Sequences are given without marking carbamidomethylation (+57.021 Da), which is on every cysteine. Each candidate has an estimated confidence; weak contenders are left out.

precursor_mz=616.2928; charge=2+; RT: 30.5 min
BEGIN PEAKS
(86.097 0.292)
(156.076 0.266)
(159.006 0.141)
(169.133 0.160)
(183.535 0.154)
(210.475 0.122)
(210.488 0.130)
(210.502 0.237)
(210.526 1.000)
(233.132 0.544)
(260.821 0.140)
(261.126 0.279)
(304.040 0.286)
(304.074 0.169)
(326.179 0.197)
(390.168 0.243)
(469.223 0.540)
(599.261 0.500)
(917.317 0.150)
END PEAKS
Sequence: M[+15.9949]LEVM[+15.9949]QAAGLH
Est. probability: 0.90
Calculated mass: 1230.5737 Da
Precursor mass error: -2.1 ppm
Intensity explained: 33%
Bonds covered: 4 of 10
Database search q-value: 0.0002
Protein: Succinate--CoA ligase [ADP-forming] subunit alpha, mitochondrial (SCSA, A0A125YS60)
Organism: Toxoplasma gondii
Observed mass: 1230.571 Da
Order taken from the database: M1-L2, V4-A8, G9-L10
Marked peaks:
233.132  a(2)
86.097  Imm-L/I
261.126  b(2)
156.076  y(1)
390.168  b(3)
326.179  y(3)

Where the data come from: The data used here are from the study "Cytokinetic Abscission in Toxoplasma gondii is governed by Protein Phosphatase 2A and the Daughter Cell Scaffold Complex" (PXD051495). The origin of the sample is Toxoplasma gondii. Parasite lysates immunoprecipitated with anti-Ty or anti-myc on protein A beads; iST kit (IP) or urea/trypsin in-solution digestion (input); nanoLC C18 90 min gradient, Q Exactive HF, data-dependent HCD. Cleavage enzyme: trypsin. The instrument in this experiment was Q Exactive HF.